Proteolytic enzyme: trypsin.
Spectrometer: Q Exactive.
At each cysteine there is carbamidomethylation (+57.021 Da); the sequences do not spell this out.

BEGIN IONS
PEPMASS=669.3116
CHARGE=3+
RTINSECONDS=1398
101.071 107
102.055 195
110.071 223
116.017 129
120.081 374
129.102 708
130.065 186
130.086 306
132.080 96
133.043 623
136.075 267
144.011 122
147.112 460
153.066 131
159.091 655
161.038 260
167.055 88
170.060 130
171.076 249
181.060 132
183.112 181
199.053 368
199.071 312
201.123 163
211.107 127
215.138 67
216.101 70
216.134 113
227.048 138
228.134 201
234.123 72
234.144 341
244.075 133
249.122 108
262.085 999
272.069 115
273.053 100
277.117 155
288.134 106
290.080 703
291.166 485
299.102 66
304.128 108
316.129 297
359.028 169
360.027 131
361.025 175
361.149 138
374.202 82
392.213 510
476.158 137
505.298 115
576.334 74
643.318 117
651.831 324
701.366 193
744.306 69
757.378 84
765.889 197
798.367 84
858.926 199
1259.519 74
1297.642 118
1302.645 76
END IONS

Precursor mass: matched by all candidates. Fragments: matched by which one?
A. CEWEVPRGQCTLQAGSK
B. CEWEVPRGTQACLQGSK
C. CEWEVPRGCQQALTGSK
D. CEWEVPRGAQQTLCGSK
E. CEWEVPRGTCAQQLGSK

CEWEVPRGCQQALTGSK (C). Series b and y, matched ions: 10 for A, 10 for B, 13 for C, 10 for D and 10 for E.

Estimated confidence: 99%
Assigned peaks: Imm-Q = 101.071 | Imm-E = 102.055 | y1-H2O = 129.102 | y1-NH3 = 130.086 | a1 = 133.043 | y1 = 147.112 | Imm-W = 159.091 | LT internal = 215.138 | y2-H2O = 216.134 | y2 = 234.144 | a2 = 262.085 | b2-H2O = 272.069 | EW-CO internal = 288.134 | b2 = 290.080 | y3 = 291.166 | EW internal = 316.129 | y4-H2O = 374.202 | y4 = 392.213 | b3 = 476.158 | y5 = 505.298 | y6 = 576.334 | y12-NH3(2+) = 643.318 | y12(2+) = 651.831 | y13(2+) = 701.366 | y14-NH3(2+) = 757.378 | y14(2+) = 765.889 | y15(2+) = 858.926 | y12 = 1302.645